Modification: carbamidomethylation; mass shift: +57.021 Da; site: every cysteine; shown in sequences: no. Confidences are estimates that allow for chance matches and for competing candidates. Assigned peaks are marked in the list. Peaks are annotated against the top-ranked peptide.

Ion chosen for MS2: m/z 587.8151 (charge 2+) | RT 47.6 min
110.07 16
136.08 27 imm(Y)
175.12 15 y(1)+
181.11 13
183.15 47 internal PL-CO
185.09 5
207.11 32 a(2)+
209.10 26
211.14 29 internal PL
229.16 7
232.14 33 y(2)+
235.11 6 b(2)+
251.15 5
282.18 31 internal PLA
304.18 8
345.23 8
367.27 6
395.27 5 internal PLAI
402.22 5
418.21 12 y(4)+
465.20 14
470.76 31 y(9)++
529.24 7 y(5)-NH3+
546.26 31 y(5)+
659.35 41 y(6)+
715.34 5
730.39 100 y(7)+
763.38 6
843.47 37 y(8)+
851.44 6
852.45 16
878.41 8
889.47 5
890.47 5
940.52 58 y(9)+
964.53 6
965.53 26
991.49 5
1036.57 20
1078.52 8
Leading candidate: AYPLAIQADGR [high, 99%]
Modified residues: none
Share of listed intensity explained: 70%
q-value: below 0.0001
Neutral mass: 1173.616 Da
Order not shown by the fragments: A1-Y2, A8-D9

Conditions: Sampled organism(s): Moorella thermoacetica ATCC 39073. Experimental condition: strain: ATCC 39073. Protease: trypsin. Fragment spectra were generated by HCD and measured on Orbitrap Fusion Lumos.